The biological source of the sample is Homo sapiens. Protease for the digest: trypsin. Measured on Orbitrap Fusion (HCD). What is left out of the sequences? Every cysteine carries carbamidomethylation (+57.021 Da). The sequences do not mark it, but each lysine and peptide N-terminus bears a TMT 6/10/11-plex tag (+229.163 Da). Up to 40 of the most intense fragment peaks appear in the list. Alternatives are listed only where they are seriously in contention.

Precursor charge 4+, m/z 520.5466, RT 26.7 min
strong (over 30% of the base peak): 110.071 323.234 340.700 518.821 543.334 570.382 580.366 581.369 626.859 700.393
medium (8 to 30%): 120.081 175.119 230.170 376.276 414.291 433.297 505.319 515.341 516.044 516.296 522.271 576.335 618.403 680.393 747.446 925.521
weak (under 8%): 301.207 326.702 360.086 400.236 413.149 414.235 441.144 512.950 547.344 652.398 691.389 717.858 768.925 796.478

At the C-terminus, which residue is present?
That is arginine (R).

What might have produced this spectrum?
ALEHFTDLYDIKR, probability 99%

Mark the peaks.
[(110.071, "imm H"), (120.081, "imm F"), (175.119, "y1"), (230.170, "tag ion"), (301.207, "b1"), (323.234, "y3²⁺"), (340.700, "b4²⁺"), (414.235, "b5²⁺"), (414.291, "b2"), (512.950, "y10³⁺"), (515.341, "a3"), (516.044, "precursor-H2O⁴⁺"), (516.296, "precursor-H2O⁴⁺ isotope"), (518.821, "y6²⁺"), (522.271, "b7²⁺"), (543.334, "b3"), (576.335, "y7²⁺"), (626.859, "y8²⁺"), (652.398, "a4"), (680.393, "b4"), (691.389, "y9-H2O²⁺"), (700.393, "y9²⁺"), (717.858, "b10²⁺"), (768.925, "y10²⁺")]